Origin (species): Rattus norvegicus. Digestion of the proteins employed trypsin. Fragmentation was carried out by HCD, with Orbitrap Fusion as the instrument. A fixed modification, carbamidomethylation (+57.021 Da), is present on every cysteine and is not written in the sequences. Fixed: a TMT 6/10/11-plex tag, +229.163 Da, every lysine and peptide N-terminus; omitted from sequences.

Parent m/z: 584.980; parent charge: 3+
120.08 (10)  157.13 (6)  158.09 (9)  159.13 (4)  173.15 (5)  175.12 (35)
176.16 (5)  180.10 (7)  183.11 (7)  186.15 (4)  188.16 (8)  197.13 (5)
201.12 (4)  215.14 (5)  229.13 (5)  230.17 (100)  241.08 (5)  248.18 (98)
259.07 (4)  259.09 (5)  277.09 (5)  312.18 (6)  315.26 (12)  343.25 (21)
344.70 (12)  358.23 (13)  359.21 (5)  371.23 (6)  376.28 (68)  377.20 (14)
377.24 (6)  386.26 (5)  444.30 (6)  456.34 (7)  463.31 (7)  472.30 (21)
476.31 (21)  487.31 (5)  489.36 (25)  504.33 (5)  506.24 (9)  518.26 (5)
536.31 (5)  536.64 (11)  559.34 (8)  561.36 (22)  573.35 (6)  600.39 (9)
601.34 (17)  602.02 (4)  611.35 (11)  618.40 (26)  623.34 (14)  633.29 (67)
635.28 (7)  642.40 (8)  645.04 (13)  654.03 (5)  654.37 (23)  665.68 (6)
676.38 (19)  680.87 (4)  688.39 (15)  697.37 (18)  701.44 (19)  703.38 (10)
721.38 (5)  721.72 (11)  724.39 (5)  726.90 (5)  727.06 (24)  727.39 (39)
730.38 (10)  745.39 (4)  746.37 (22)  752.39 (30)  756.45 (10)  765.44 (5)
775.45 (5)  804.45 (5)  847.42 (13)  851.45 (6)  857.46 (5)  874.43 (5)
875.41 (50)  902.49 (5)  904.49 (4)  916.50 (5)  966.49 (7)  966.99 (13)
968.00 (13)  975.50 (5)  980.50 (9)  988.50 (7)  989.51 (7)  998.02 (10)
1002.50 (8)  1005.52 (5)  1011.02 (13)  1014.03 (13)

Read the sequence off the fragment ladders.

Precursor: m/z 584.980; charge: 3+; neutral mass: 1751.918 Da.

y series | from C-terminus | start H2O + H+ (19.018):
y1 376.28: +357.26 = K(+229.16)
y2 489.36: +113.08 = L/I
y3 618.40: +129.04 = E
y4 765.44: +147.04 = M(+15.99)
Mass difference, last y ion to MH+: 987.49 = an unassigned stretch

We read the b series from the N-terminus, starting from a proton (1.007):
b1 358.23: +357.22 = Q with the terminal +229.16
b2 518.26: +160.03 = C(+57.02)
b3 633.29: +115.03 = D
b4 746.37: +113.08 = L/I
b5 875.41: +129.04 = E
b6 988.50: +113.09 = L/I

Result: QCDLEIM(ox)EIK, 1751.920 Da (calculated). The masses do not tell L from I, so that choice is not read from the ladders.

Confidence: 0.99
Peak annotations:
- 230.17: tag ion
- 358.23: b1+
- 376.28: y1+
- 489.36: y2+
- 518.26: b2+
- 600.39: y3-H2O+
- 618.40: y3+
- 633.29: b3+
- 701.44: y4-CH4SO+
- 746.37: b4+
- 765.44: y4+
- 847.42: a5+
- 875.41: b5+
- 988.50: b6+
- 989.51: b6+ isotope